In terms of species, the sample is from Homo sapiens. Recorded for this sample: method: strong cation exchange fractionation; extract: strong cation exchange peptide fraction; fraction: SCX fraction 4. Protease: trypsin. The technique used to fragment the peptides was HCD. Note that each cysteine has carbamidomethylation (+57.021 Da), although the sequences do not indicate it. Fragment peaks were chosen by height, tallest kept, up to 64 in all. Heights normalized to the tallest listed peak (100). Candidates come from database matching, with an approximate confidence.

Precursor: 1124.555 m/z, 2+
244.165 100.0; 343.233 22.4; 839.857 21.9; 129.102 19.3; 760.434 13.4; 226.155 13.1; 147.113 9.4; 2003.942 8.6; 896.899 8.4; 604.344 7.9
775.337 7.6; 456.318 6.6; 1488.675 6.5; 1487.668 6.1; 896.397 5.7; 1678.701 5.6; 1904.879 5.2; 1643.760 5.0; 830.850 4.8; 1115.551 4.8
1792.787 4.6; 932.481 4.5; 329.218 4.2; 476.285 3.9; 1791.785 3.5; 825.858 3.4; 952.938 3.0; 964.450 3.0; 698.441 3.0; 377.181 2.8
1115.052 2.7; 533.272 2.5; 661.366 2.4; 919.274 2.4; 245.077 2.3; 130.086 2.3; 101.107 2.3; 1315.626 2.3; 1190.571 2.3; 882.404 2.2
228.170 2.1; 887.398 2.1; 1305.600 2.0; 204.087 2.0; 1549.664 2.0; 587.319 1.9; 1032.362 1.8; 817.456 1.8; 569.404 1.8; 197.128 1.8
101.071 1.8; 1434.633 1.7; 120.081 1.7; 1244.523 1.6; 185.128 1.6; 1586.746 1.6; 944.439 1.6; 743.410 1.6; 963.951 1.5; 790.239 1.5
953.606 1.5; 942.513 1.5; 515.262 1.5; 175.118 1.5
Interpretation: KVTFQGVGDEEDEDEIIVPK isolated at M+1
Probability: 0.90
Modified residues: none
Formula: C98H155N23O37
Explained intensity: 92%
Protein: CD2 antigen cytoplasmic tail-binding protein 2 (CD2BP2, O95400)
Organism: Homo sapiens
Order not fixed by the main ion series: K1-V2
Explained peaks: [(147.113, "y1"), (244.165, "y2"), (343.233, "y3"), (456.318, "y4"), (569.404, "y5"), (698.441, "y6"), (942.513, "y8"), (1315.626, "y11"), (1487.668, "y13"), (1586.746, "y14"), (1643.760, "y15"), (228.170, "b2"), (329.218, "b3"), (476.285, "b4"), (604.344, "b5"), (661.366, "b6"), (760.434, "b7"), (817.456, "b8"), (932.481, "b9"), (1190.571, "b11"), (1305.600, "b12"), (1434.633, "b13"), (1549.664, "b14"), (775.337, "b14++"), (1678.701, "b15"), (839.857, "b15++"), (1791.785, "b16"), (896.397, "b16++"), (1904.879, "b17"), (952.938, "b17++"), (2003.942, "b18"), (129.102, "y1-H2O"), (130.086, "y1-NH3"), (226.155, "y2-H2O"), (587.319, "b5-NH3"), (743.410, "b7-NH3"), (830.850, "b15-H2O++"), (887.398, "b16-H2O++"), (101.107, "a1"), (1115.052, "prec-H2O++"), (197.128, "int(VP)"), (245.077, "int(DE)"), (377.181, "int(TFQ)"), (101.071, "immonium Q"), (120.081, "immonium F"), (896.899, "b16++ isotope"), (1115.551, "prec-H2O++ isotope"), (1488.675, "y13 isotope"), (1792.787, "b16 isotope")]